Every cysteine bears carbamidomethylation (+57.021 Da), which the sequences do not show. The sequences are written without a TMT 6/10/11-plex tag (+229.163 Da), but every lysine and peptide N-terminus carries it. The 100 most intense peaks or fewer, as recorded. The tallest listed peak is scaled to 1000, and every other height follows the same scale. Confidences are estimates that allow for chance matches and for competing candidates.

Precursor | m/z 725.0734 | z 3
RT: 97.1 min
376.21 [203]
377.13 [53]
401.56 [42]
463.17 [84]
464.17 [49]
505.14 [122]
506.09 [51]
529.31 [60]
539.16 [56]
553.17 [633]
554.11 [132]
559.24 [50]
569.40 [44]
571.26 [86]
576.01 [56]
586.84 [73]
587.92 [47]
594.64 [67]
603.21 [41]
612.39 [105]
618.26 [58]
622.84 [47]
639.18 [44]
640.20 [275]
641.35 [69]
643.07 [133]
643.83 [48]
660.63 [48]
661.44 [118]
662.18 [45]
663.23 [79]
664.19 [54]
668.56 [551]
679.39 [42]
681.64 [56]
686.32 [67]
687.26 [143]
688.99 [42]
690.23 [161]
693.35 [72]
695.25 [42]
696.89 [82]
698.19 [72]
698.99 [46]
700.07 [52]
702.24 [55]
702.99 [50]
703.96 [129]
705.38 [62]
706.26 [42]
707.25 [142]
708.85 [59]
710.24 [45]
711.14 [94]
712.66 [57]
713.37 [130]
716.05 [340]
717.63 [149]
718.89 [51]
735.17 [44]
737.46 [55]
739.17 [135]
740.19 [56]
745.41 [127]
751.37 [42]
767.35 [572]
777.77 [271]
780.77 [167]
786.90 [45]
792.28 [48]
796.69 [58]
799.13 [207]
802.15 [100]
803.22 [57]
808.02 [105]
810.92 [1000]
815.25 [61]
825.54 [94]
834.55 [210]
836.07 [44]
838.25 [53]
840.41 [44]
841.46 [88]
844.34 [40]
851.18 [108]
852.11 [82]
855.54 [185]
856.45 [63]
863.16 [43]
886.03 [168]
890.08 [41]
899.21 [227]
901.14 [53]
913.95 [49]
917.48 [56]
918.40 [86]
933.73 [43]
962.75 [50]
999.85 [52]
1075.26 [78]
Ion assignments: y5 553.17, y6 640.20, y7 739.17, y8 838.25, y16++ 851.18, b3 571.26, b10++ 668.56, b11++ 717.63, b12++ 767.35, b13++ 810.92, y5 iso1 554.11, y6 iso1 641.35, y7 iso1 740.19
Leading candidate: ELVSDLSSQFVVSPPALR - strong
Modified residues: only the fixed ones
Theoretical neutral mass: 2172.1993 Da
Precursor error: -0.4 ppm
Share of listed intensity explained: 35%
Backbone bonds with an ion: 6 of 17
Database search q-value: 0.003
Organism: Mus musculus

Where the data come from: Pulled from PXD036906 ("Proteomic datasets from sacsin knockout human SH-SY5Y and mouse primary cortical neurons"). The biological source of the sample is Mus musculus. Enzyme used for proteolysis: trypsin. These are CID spectra. Fragments were measured at unit resolution, so match them within 0.5 m/z.